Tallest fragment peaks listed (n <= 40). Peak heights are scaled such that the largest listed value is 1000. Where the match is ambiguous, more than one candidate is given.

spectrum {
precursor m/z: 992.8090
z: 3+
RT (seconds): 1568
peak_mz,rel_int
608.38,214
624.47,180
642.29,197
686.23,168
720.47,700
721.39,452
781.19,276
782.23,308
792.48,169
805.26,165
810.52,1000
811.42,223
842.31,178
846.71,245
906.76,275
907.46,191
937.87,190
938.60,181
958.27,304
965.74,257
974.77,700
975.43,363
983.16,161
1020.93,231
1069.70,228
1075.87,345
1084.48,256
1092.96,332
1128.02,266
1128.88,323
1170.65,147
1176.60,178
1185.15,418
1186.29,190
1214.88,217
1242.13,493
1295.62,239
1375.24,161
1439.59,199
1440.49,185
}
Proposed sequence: NGADHLLADAYSGHDGSPEMQPAPQNKR (0.90)
Calculated mass: 2975.3580 Da
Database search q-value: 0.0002
From protein: NMDA receptor synaptonuclear signaling and neuronal migration factor (NSMF, Q6X4W1)
Location: 42-69
Organism: Homo sapiens
Peak labels:
b6	608.38
y5-H2O	624.47
y5	642.29
y13^2+	720.47
b8	792.48
y7	810.52
y7 iso1	811.42
y15^2+	846.71
b9	907.46
y8	938.60
y9	1069.70
y20^2+	1092.96
y21^2+	1128.88
y22^2+	1185.15
y11	1295.62
y13	1439.59
y13 iso1	1440.49

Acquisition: The sample under study is from Homo sapiens. Experimental condition: strain: HEK293T; material: cell lysate; extract: FLAG-M2 immunoprecipitation, in-gel digest. enzyme=trypsin. Instrument and fragmentation method: Orbitrap Fusion Lumos, CID. Low-resolution MS/MS; allow 0.5 m/z on fragment masses.